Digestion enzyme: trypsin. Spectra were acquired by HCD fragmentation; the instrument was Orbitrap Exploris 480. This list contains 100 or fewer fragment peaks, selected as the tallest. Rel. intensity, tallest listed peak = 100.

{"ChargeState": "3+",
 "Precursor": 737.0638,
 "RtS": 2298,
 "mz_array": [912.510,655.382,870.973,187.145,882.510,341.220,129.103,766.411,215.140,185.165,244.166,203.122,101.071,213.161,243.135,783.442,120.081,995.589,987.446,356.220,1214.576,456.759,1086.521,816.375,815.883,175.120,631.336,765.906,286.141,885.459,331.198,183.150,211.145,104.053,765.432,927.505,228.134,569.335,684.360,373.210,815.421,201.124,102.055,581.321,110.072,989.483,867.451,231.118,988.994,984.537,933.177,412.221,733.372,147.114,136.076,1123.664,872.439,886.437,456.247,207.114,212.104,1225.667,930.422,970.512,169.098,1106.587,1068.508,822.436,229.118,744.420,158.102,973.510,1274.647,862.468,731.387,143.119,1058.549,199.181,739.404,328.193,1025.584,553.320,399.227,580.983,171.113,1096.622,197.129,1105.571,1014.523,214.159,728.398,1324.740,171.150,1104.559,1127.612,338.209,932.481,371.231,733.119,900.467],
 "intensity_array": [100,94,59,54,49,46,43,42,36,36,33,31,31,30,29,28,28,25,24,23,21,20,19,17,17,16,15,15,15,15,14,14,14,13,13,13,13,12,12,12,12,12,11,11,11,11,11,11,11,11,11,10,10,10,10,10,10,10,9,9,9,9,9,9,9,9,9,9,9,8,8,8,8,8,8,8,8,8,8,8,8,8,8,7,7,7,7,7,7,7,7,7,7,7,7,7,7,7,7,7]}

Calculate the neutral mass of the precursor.
2208.170 Da = 3 × (m/z − 1.00728).

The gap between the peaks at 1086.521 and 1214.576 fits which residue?
The two peaks differ by 128.055; this matches glutamine (Q), residue mass 128.059.

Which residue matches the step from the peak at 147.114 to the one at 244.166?
A residue mass of 97.053, that of proline (P), matches the observed gap of 97.052.

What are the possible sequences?
IGDLGLDMDGVQIVQPNLSPK [confident]

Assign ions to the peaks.
655.382 → y6
882.510 → y8
341.220 → int(VQI)
129.103 → y1-H2O
766.411 → y7-NH3
244.166 → y2
101.071 → imm. Q
783.442 → y7
995.589 → y9
987.446 → b10
1214.576 → b12
1086.521 → b11
286.141 → b3
331.198 → y3
104.053 → imm. M
765.432 → y7-H2O
569.335 → b6
684.360 → b7
412.221 → int(PNLS)
147.114 → y1
1123.664 → y10
456.247 → b5
930.422 → b9
1068.508 → b11-H2O
731.387 → p-NH3+++
143.119 → a2
328.193 → y6++
553.320 → y10-H2O++
399.227 → b4
171.113 → b2
371.231 → a4
Likely also present: LVVEDETVVEAIPALGYVHR (3+), giving y1 175.120, b2 213.161, y5 631.336, y6 744.420, b8 885.459, y8 912.510, y11 1225.667, y12 1324.740